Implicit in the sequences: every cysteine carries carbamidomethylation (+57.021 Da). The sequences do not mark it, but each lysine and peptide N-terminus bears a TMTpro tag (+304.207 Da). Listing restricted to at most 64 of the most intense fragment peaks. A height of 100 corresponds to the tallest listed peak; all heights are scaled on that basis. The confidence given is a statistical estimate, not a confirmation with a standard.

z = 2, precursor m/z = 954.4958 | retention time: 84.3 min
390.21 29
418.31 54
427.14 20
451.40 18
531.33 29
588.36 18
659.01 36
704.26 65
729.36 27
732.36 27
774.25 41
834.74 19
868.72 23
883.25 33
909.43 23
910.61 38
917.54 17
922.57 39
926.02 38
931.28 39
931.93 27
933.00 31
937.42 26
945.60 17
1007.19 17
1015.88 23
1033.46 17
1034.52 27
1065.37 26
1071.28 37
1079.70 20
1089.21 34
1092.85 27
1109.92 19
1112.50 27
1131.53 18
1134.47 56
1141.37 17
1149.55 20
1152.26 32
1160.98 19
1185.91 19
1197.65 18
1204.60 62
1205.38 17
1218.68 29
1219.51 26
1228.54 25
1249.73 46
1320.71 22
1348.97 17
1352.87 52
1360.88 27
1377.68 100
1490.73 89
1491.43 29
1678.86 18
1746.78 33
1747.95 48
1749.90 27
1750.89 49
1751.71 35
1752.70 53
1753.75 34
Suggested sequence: ILGADTS(fo)VDLEETGR, more likely than not; or ILGADT(fo)SVDLEETGR, less likely
Protein: ATP synthase F(1) complex subunit alpha, mitochondrial (Atp5f1a, Q03265) | Protein's organism: Mus musculus | Observed mass: 1906.977 Da
Fragment ions, taking the likeliest candidate:
* 704.26 = y6
* 1033.46 = y9 +S(fo)VD
* 1134.47 = y10 +T
* 1249.73 = y11 +D
* 1320.71 = y12 +A
* 1377.68 = y13 +G
* 1490.73 = y14 +L
* 418.31 = b1 +I
* 531.33 = b2 +L
* 588.36 = b3 +G
* 774.25 = b5 +AD
* 1204.60 = b9
* 390.21 = a1
* 945.60 = precursor-H2O 2+

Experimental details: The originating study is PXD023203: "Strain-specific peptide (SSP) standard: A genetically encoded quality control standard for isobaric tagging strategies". Source organism: Mus musculus. Sample details: material: liver; mixed channels: liver from 8 mouse strains (129S1/SvImJ, A/J, C57BL/6J, CAST/EiJ, NOD/ShiLtJ, NZO/HlLtJ, PWK/PhJ, WSB/EiJ). The protein sample was treated with trypsin for digestion. The peptide ions were fragmented by CID; the mass spectrometer was Orbitrap Eclipse. The fragment scans are low resolution (about ±0.5 m/z).